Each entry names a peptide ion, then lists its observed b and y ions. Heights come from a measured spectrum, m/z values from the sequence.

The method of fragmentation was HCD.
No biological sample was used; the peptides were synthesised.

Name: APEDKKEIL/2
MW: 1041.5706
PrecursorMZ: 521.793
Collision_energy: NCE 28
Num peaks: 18
132.1019 4 y1+
169.0972 10 b2+
245.1860 6 y2+
298.1397 4 b3+
399.7032 3 b7++
413.1667 4 b4+
437.7477 5 y7++
456.2453 40 b8++
486.2740 100 y8++
502.3235 3 y4+
541.2617 2 b5+
630.4185 4 y5+
669.3566 2 b6+
745.4454 7 y6+
798.3992 6 b7+
874.4880 11 y7+
911.4833 3 b8+
971.5408 3 y8+

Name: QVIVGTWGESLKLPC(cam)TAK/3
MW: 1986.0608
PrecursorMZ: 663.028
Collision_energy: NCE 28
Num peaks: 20
147.1128 3 y1+
218.1499 1 y2+
228.1343 17 b2+
341.2183 6 b3+
409.2336 1 y7++
509.2917 1 y9++
573.8130 2 y10++
576.2810 18 y5+
602.3237 8 y11++
689.3651 9 y6+
695.3634 14 y12++
745.8872 9 y13++
774.3979 100 y14++
784.4352 7 b7+
817.4600 10 y7+
823.9322 53 y15++
880.4742 59 y16++
1017.5761 2 y9+
1146.6188 2 y10+
1203.6401 6 y11+

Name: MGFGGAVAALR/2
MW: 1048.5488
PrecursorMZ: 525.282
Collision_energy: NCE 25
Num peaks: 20
175.1190 5 y1+
189.0692 27 b2+
288.2030 4 y2+
336.1376 22 b3+
359.2401 10 y3+
393.1591 10 b4+
430.2773 36 y4+
431.2507 31 y9++
450.1806 2 b5+
459.7614 5 y10++
521.2177 8 b6+
529.3456 37 y5+
600.3828 15 y6+
620.2861 5 b7+
657.4042 41 y7+
691.3232 2 b8+
714.4257 100 y8+
762.3604 1 b9+
861.4941 24 y9+
918.5156 50 y10+

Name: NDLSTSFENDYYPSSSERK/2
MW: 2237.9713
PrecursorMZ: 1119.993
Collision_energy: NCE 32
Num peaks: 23
230.0771 38 b2+
303.2139 6 y2+
343.1612 30 b3+
430.1932 10 b4+
432.2565 2 y3+
519.2885 6 y4+
606.3206 7 y5+
673.3046 2 y11++
693.3526 7 y6+
790.4053 100 y7+
854.8761 2 y14++
905.4000 3 y15++
948.9160 5 y16++
953.4687 29 y8+
1005.4580 3 y17++
1116.5320 32 y9+
1231.5590 11 y10+
1345.6019 24 y11+
1474.6445 19 y12+
1621.7129 13 y13+
1708.7449 15 y14+
1809.7926 6 y15+
1896.8246 5 y16+

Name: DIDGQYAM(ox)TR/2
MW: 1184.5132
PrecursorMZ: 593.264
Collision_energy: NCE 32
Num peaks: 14
175.1190 11 y1+
229.1183 57 b2+
276.1666 15 y2+
329.1549 1 y5++
344.1452 23 b3+
401.1667 7 b4+
423.2020 20 y3+
494.2391 63 y4+
529.2253 4 b5+
657.3025 96 y5+
692.2886 2 b6+
785.3610 17 y6+
842.3825 57 y7+
957.4095 100 y8+

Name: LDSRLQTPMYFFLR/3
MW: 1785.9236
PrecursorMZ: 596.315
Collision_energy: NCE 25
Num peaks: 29
175.1190 6 y1+
229.1183 17 b2+
288.2030 5 y2+
291.6736 5 y4++
357.2007 14 b6++
373.2052 8 y5++
407.7245 22 b7++
435.2714 28 y3+
438.7255 3 y6++
456.2509 15 b8++
472.2514 3 b4+
487.2519 100 y7++
521.7711 9 b9++
537.7757 12 y8++
582.3398 60 y4+
585.3355 2 b5+
603.3028 8 b10++
676.8370 2 b11++
713.3940 27 b6+
736.3976 1 y11++
745.4032 87 y5+
779.9136 51 y12++
814.4418 66 b7+
837.4271 40 y13++
876.4437 26 y6+
973.4964 72 y7+
1042.5350 18 b9+
1074.5441 7 y8+
1205.5983 4 b10+

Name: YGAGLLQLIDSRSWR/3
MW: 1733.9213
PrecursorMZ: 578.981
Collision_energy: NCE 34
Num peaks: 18
175.1190 6 y1+
221.0921 40 b2+
292.1292 6 b3+
346.1854 26 y5++
349.1506 4 b4+
403.6988 3 y6++
448.2303 2 y3+
460.2408 3 y7++
462.2347 2 b5+
516.7829 10 y8++
580.8122 24 y9++
637.3542 53 y10++
691.3634 9 y5+
693.8962 15 y11++
722.4070 57 y12++
757.9255 47 y13++
786.4363 100 y14++
806.3904 1 y6+

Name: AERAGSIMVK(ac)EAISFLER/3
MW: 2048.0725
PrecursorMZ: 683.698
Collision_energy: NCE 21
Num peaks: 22
304.1616 8 y2+
408.7053 6 b8++
417.2456 7 y3+
458.2395 8 b9++
543.2922 57 b10++
564.3140 38 y4+
567.8113 28 y9++
607.8135 82 b11++
617.3455 29 y10++
643.3321 95 b12++
651.3461 100 y5+
682.8658 10 y11++
685.3628 22 b7+
699.8741 24 b13++
743.3901 32 b14++
764.4301 56 y6+
816.4033 36 b8+
835.4672 48 y7+
915.4717 43 b9+
964.5098 56 y8+
1085.5771 10 b10+
1134.6154 24 y9+

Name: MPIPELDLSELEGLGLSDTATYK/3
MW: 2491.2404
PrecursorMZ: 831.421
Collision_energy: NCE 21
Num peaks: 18
147.1128 26 y1+
342.1846 34 b3+
411.2238 9 y3+
563.2930 24 y11++
627.8143 9 y12++
684.3563 37 y13++
698.3356 13 y6+
785.3676 42 y7+
898.4517 37 y8+
955.4731 100 y9+
996.5070 17 b9+
1068.5571 10 y10+
1076.0388 13 y20++
1125.5497 90 b10+
1238.6337 15 b11+
1254.6212 12 y12+
1367.6763 19 b12+
1424.6978 51 b13+

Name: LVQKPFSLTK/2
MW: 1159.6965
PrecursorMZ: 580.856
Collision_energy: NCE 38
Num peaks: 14
147.1128 22 y1+
213.1598 17 b2+
248.1605 27 y2+
341.2183 5 b3+
346.7025 3 y6++
361.2445 9 y3+
448.2766 25 y4+
457.2789 1 b8++
595.3450 11 y5+
692.3978 100 y6+
800.4665 3 b7+
820.4927 22 y7+
948.5513 8 y8+
1047.6198 3 y9+